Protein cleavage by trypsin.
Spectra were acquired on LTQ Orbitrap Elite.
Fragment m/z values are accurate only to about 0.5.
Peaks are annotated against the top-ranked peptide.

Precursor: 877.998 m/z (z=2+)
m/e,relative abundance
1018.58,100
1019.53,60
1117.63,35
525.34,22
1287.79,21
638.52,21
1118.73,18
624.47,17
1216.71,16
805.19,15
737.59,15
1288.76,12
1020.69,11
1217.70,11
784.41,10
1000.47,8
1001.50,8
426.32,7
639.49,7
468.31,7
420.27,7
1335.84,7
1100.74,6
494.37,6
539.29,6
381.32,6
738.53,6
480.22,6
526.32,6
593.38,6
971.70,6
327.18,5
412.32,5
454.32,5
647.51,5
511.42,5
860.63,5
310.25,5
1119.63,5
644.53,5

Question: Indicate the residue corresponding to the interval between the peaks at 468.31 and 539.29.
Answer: Spacing 70.98 -> alanine (A), residue mass 71.04.

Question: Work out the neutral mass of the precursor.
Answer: Applying (m/z − 1.00728) × 2 yields 1753.981 Da.

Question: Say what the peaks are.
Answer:
- y4, 420.27
- y6, 647.51
- y7, 784.41
- y9, 1018.58
- y10, 1117.63
- y11, 1216.71
- y12, 1287.79
- y12^2, 644.53
- b5, 468.31
- b6, 539.29
- b7, 638.52
- b8, 737.59
- b10, 971.70
- b13, 1335.84
- b16^2, 805.19
- y9-18, 1000.47
- y10-17, 1100.74
- a4, 327.18
- a6, 511.42
- b7 13C, 639.49
- b8 13C, 738.53
- y9 13C, 1019.53
- y10 13C, 1118.73
- y11 13C, 1217.70
- y12 13C, 1288.76

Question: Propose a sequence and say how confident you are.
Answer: {"IGALLAVVPHHNISADK": "near certain, 99%"}

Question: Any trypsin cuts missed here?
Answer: It has none.